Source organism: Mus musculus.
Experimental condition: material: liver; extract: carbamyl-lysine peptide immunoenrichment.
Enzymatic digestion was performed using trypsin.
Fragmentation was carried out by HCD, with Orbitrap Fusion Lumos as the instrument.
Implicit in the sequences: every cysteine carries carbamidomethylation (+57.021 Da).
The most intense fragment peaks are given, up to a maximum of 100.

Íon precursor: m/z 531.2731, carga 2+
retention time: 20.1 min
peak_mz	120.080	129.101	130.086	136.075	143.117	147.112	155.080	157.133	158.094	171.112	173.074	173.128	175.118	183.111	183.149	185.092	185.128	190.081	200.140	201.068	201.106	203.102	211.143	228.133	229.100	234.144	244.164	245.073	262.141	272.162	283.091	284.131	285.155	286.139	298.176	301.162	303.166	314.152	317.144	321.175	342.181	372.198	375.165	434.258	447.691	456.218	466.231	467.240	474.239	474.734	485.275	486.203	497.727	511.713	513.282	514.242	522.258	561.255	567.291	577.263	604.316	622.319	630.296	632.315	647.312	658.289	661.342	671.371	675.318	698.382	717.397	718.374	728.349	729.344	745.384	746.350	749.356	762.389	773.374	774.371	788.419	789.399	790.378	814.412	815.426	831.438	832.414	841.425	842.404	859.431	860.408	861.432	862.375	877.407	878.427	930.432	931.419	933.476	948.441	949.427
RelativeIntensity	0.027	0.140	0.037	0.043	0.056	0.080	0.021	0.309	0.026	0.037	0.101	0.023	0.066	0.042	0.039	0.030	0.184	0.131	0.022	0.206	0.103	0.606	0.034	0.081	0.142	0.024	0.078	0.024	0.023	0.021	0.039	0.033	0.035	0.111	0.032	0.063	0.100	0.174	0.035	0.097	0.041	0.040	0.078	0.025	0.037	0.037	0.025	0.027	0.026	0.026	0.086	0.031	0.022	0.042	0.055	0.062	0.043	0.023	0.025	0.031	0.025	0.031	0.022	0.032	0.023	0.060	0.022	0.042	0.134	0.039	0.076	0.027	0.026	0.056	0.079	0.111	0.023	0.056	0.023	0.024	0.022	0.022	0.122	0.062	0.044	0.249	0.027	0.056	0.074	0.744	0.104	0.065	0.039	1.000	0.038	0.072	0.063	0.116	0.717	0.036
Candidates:
- IASGRPYNPS - high
Modifications: none
Calculated mass: 1060.5302 Da
Precursor mass error: +1.4 ppm
Matched intensity: 54%
Source protein: Betaine--homocysteine S-methyltransferase 1 (Bhmt, O35490)
Position in protein: 357-366
Taxon: Mus musculus
Termini: one end was not made by the enzyme
Order taken from the database: G4-R5, P6-Y7, P9-S10
Assignments: 877.407 y(8) | 859.431 b(8) | 948.441 y(9) | 203.102 y(2) | 157.133 a(2) | 831.438 a(8) | 185.128 b(2) | 790.378 y(7) | 485.275 b(5) | 375.165 int PYN | 244.164 a(3) | 842.404 b(8)-NH3 | 930.432 y(9)-H2O | 301.162 int SGR | 931.419 y(9)-NH3 | 841.425 b(8)-H2O | 522.258 precursor-H2O++ | 136.075 imm. Y | 372.198 int ASGR | 317.144 y(3) | 577.263 y(5) | 185.092 y(2)-H2O | 474.734 y(9)++ | 234.144 b(5)-H2O++ | 272.162 b(3)